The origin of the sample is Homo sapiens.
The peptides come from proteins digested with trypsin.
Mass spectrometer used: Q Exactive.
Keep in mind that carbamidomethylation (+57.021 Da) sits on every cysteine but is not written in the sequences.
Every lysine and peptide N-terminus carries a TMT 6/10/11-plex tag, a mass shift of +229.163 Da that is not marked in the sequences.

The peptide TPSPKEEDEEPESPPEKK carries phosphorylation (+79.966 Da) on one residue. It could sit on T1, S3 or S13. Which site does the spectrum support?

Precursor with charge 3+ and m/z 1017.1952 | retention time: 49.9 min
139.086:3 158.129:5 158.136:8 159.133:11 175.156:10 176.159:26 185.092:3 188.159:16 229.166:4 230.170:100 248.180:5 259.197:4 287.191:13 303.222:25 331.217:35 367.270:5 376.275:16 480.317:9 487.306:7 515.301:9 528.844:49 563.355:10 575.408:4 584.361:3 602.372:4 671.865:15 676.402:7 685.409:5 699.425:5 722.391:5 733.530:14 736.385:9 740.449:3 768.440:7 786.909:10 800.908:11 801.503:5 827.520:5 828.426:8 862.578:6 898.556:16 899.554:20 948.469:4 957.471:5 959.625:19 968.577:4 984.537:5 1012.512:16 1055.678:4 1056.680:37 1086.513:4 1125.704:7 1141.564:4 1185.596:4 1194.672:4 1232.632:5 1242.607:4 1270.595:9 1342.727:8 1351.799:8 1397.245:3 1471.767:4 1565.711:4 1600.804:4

Supporting ion data: b8(2+) at 671.865, b9(2+) at 736.385 and b10(2+) at 800.908. Fit: S13, not S3. b1 at 331.217, b8(2+) at 671.865 and b10(2+) at 800.908: consistent with S13, not with T1. Modification site S13, peptide TPSPKEEDEEPES[+79.9663]PPEKK.

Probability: 99%
Labelled peaks: 185.09 is internal PS | 230.17 is tag ion | 303.22 is a1 | 331.22 is b1 | 367.27 is y2(2+) | 376.28 is y1 | 480.32 is y4(2+) | 487.31 is a3 | 515.30 is b3 | 528.84 is y5(2+) | 563.36 is y6-H3PO4(2+) | 584.36 is internal PKE | 671.87 is b8(2+) | 676.40 is y8-H3PO4(2+) | 733.53 is y2 | 736.39 is b9(2+) | 768.44 is internal PSPKE | 800.91 is b10(2+) | 828.43 is internal PKEED | 862.58 is y3 | 948.47 is b13-H3PO4(2+) | 957.47 is internal PKEEDE | 959.63 is y4 | 984.54 is precursor-H3PO4(3+) | 1056.68 is y5 | 1125.70 is y6-H3PO4 | 1342.73 is b8 | 1351.80 is y8-H3PO4 | 1471.77 is b9 | 1600.80 is b10